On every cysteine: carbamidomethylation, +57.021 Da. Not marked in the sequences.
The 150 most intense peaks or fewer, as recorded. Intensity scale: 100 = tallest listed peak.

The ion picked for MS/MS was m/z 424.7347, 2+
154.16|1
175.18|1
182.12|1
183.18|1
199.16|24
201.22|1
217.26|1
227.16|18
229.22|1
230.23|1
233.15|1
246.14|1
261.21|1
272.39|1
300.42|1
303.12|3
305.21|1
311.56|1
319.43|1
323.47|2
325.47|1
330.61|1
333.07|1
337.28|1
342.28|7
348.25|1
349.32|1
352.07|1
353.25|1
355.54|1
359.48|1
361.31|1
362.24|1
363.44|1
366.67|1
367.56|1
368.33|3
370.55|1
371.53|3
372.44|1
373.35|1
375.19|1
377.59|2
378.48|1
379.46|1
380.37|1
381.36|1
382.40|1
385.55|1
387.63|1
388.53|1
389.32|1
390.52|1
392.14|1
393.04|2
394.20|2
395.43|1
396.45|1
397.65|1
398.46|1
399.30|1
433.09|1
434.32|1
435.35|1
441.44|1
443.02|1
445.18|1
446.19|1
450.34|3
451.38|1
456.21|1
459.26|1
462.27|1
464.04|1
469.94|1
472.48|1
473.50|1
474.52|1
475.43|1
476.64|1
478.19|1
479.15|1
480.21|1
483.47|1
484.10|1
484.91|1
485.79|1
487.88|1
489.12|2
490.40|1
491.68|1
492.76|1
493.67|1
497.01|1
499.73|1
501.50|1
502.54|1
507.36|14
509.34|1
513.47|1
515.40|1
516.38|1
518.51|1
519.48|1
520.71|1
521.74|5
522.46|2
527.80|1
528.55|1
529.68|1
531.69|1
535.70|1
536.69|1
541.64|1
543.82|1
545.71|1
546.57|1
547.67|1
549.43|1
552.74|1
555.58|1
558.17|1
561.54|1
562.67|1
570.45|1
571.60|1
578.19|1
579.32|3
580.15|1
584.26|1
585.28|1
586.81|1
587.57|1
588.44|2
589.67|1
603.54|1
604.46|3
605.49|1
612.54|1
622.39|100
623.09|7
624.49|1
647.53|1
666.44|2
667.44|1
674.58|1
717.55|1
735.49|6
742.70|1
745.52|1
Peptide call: LLDGFQR (secure)
Modifications: none | Formula: C38H61N11O11 | Neutral mass: 847.455 Da | Residues the ladder does not order: F5-R7
Peak assignments:
| m/z | ion |
|---|---|
| 199.16 | a2 |
| 227.16 | b2 |
| 342.28 | b3 |
| 368.33 | y6++ |
| 450.34 | y3 |
| 451.38 | y3 M+1 |
| 507.36 | y4 |
| 604.46 | y5-H2O |
| 605.49 | y5-H2O M+1 |
| 622.39 | y5 |
| 735.49 | y6 |

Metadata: Protease used: trypsin. Fragment m/z values are accurate only to about 0.5.